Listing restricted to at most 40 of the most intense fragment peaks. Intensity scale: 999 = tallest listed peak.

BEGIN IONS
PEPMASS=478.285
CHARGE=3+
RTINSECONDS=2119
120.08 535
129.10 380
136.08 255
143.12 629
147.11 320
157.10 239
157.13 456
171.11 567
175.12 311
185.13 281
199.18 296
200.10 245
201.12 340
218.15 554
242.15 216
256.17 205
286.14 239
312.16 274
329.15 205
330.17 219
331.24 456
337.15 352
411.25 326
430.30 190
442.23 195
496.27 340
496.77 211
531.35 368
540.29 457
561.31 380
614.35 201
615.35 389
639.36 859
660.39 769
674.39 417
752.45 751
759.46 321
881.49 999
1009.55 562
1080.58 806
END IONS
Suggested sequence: FKDVALVETVIAK - 99%
Modifications: none
Molecular formula: C67H113N15O19
Calculated mass: 1431.8337 Da
Share of listed intensity explained: 36%
Bonds covered: 8 of 12
Protein match: serine--tRNA ligase (SerRS, Q9VQL1)
Residues: 27-39
Precursor neutral mass: 1431.833 Da
Order taken from the database: F1-A5
Peak identities:
120.08 imm. F
129.10 y1-H2O
147.11 y1
201.12 y2-NH3
218.15 y2
286.14 internal DVA
312.16 internal VET-H2O
330.17 internal VET
331.24 y3
430.30 y4
531.35 y5
561.31 b5
660.39 y6
674.39 b6
759.46 y7

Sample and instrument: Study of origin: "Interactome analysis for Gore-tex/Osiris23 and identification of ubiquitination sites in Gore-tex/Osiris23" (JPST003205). organism=Drosophila melanogaster. The sample: strain: Schneider 2 (S2) cells; material: cultured cells; medium: Sf-900II serum-free medium. Proteolysis: trypsin.